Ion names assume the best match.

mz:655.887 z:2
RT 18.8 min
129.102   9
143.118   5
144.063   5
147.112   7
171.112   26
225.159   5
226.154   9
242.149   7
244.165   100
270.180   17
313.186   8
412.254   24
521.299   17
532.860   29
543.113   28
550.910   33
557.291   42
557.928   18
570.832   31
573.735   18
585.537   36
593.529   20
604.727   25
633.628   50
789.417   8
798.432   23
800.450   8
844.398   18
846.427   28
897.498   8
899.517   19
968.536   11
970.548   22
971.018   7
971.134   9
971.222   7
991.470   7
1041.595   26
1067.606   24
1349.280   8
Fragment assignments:
- y1-H2O, 129.102
- a2, 143.118
- y1, 147.112
- b2, 171.112
- y2-H2O, 226.154
- internal AVA, 242.149
- y2, 244.165
- b3, 270.180
- internal AVAA, 313.186
- b5, 412.254
- y10++, 521.299
- y11++, 570.832
- y7, 800.450
- b9, 897.498
- y8, 899.517
- b10, 968.536
- y9, 970.548
- y10, 1041.595
- b11, 1067.606
Likeliest peptide: VAVAAVKEEAVPK
Estimated probability: 0.99
Mods: none; Molecular formula: C59H103N15O18; Theoretical neutral mass: 1309.7606 Da; Share of listed intensity explained: 47%; Bond coverage: 9 of 12; Measured neutral mass: 1309.759 Da; Stretches of unproven order: V1-A2, K7-E9

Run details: Derived from Spironucleus salmonicida. Sample conditions: extract: native anti-HA co-immunoprecipitation eluate. Proteins were proteolysed with trypsin. Note that the instrument was Orbitrap Fusion Lumos.